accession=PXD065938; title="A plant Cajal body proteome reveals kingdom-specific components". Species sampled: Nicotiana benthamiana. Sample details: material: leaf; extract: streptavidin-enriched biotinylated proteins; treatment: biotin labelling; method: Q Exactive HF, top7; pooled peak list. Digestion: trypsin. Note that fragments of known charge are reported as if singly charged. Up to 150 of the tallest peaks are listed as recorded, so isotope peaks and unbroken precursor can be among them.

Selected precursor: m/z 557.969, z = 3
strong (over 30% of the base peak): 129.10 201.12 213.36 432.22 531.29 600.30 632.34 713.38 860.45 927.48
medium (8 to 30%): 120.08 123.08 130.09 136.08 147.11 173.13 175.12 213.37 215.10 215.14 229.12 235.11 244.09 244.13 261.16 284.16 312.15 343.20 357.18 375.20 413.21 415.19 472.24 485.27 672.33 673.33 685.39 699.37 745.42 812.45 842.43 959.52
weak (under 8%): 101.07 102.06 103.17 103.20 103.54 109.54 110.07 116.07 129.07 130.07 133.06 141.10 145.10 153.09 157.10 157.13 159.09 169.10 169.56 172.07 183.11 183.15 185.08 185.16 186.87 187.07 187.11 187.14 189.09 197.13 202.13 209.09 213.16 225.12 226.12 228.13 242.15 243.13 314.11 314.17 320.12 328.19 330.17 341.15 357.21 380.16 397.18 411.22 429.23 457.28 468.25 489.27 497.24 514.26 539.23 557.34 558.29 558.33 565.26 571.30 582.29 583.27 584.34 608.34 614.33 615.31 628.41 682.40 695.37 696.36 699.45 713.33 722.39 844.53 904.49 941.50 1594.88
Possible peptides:
1. DLKDQIVDLTVGNNK, 99%
Formula: C71H122N20O26
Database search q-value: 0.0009
Source protein: Keratin, type I cytoskeletal 9 (KRT9, P35527)
Measured neutral mass: 1670.885 Da
Specificity: one end was not made by the enzyme
Assigned peaks: 101.07 immonium Q, 129.10 y1-H2O, 130.09 y1-NH3, 147.11 y1, 157.10 internal VG, 172.07 internal GN, 185.16 internal IV-CO, 187.11 internal VD-CO, 187.14 internal LT-CO, 197.13 internal LT-H2O, 201.12 a2, 202.13 a2 M+1, 213.16 internal IV, 215.10 internal VD, 215.14 internal LT, 229.12 b2, 242.15 internal QI, 244.09 internal DQ, 244.13 y2-NH3, 261.16 y2, 312.15 internal DLT-H2O, 328.19 internal IVD, 330.17 internal DLT, 357.18 internal DQI, 357.21 b3, 375.20 y3, 415.19 y4-NH3, 429.23 internal VDLT, 432.22 y4, 472.24 b4, 485.27 internal LKDQ, 514.26 y5-NH3, 531.29 y5, 571.30 b10++, 582.29 b5-H2O, 583.27 b5-NH3, 600.30 b5, 614.33 y6-H2O, 615.31 y6-NH3, 632.34 y6, 685.39 a6, 695.37 b6-H2O, 696.36 b6-NH3, 713.38 b6, 722.39 y13++, 745.42 y7, 812.45 b7, 842.43 y8-H2O, 860.45 y8, 927.48 b8, 941.50 y9-H2O, 959.52 y9